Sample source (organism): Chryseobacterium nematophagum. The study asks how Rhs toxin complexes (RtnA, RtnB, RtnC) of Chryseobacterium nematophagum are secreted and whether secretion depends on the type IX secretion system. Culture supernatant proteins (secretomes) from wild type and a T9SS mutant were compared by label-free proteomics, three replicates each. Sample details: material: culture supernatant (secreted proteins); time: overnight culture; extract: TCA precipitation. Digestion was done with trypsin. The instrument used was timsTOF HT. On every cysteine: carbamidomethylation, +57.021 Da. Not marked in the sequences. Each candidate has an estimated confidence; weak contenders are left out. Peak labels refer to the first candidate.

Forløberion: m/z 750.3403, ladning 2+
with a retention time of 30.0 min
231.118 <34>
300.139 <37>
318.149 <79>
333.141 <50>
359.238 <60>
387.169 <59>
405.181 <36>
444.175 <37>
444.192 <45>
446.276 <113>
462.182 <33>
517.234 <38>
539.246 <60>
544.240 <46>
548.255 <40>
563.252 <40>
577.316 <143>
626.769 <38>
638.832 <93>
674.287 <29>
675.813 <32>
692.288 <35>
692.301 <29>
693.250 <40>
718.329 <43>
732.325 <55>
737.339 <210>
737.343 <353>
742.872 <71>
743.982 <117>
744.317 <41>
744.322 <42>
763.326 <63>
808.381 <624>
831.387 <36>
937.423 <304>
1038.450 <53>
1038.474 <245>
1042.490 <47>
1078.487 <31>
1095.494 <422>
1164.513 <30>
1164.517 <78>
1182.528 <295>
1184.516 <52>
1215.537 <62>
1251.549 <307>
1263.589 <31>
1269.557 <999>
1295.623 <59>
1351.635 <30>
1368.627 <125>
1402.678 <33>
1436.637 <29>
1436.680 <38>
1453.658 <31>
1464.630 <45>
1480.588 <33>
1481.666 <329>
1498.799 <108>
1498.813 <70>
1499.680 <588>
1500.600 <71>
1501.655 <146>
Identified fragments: y_12 = 1269.56, y_7 = 808.38, y_10 = 1095.49, y_6 = 737.34, y_12-H2O = 1251.55, y_8 = 937.42, y_11 = 1182.53, y_9 = 1038.47, y_5 = 577.32, y_13 = 1368.63, y_4 = 446.28, b_3 = 318.15, b_8 = 763.33, y_3 = 359.24, y_10-H2O(2+) = 539.25, b_4-H2O = 387.17, int(SSGT) = 333.14, b_5-H2O = 444.19, y_10(2+) = 548.26, b_6 = 563.25, y_12-NH3(2+) = 626.77, b_3-H2O = 300.14, b_4 = 405.18, b_7 = 692.29, b_2 = 231.12, y_13-H2O(2+) = 675.81, y_11-H2O = 1164.51, b_7-H2O = 674.29
Match: MVSSGTEACMSAIR
Estimated confidence: near certain, 99%
Modified residues: only the fixed ones
Calculated mass: 1498.6578 Da
Mass error: +5.5 ppm
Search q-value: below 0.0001
From protein: Glutamate-1-semialdehyde 2,1-aminomutase (hemL, A0A3M7TFZ2)
Order not shown by the fragments: A12-R14